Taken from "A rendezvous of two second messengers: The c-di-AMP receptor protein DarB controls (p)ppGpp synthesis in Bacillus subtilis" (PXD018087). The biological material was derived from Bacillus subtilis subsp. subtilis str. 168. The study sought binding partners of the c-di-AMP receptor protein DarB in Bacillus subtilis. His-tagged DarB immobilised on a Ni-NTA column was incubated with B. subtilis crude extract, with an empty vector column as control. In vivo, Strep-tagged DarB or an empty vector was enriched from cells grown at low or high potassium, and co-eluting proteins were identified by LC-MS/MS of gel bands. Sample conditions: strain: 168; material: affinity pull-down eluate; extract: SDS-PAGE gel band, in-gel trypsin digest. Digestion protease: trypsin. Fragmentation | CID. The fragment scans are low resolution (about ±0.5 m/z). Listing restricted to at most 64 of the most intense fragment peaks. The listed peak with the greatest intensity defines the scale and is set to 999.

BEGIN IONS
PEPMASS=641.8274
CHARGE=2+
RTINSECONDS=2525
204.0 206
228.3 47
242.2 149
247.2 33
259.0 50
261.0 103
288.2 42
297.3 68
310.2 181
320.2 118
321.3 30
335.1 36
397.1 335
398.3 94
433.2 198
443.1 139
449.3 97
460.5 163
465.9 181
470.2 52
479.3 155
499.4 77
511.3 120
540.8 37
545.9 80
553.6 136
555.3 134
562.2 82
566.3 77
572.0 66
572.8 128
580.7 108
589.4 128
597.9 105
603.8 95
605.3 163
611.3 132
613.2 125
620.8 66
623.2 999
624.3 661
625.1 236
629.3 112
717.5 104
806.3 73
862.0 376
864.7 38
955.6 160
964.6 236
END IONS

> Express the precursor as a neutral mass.
In daltons, 1281.640, from (m/z − 1.00728) × 2.

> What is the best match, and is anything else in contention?
TAFVM[Oxidation]GASQGIGK, good

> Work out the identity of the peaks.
{"204.0": "y2", "320.2": "b3", "566.3": "b5", "589.4": "y6", "605.3": "b6-H2O", "623.2": "b6", "717.5": "y8"}

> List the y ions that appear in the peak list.
y2, y6 and y8.